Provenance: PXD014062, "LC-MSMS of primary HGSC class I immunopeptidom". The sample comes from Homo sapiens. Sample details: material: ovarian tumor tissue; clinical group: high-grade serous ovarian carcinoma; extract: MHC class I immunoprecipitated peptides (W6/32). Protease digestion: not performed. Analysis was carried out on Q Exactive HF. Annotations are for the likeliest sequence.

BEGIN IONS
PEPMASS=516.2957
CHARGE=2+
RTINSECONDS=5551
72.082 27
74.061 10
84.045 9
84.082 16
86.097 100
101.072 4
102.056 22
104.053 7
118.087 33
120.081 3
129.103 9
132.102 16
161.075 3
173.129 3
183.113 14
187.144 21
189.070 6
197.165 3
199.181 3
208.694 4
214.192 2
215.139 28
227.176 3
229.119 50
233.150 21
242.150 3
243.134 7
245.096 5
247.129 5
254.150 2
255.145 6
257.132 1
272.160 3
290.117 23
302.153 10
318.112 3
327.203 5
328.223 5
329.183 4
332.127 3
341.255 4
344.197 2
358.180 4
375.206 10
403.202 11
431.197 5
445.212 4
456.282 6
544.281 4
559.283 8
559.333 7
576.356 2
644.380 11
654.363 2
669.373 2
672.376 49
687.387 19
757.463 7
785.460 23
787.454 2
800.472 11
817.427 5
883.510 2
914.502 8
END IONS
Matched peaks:
m/z 72.082: imm. V
m/z 84.045: imm. E-H2O
m/z 84.082: imm. K-NH3
m/z 86.097: imm. L/I
m/z 102.056: imm. E
m/z 118.087: y1
m/z 199.181: internal II-CO
m/z 214.192: a2
m/z 215.139: internal IE-CO
m/z 227.176: internal II
m/z 229.119: y2-H2O
m/z 243.134: internal IE
m/z 247.129: y2
m/z 318.112: internal VDC
m/z 332.127: internal DCI
m/z 341.255: b3
m/z 431.197: internal LVDC
m/z 445.212: internal DCII
m/z 456.282: b4
m/z 644.380: a6
m/z 654.363: b6-H2O
m/z 672.376: b6
m/z 757.463: a7
m/z 785.460: b7
m/z 914.502: b8
Putative IDs: {"KLVDCIIEV": "99%"}
PTMs: none; Formula: C46H82N10O14S; Monoisotopic mass: 1030.5733 Da; Precursor error: +3.5 ppm; Intensity explained: 61%; Bonds covered: 5 of 8; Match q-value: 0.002; Protein match: Mitochondrial ribosome-associated GTPase 1 (MTG1, Q9BT17); Taxon: Homo sapiens; Observed mass: 1030.577 Da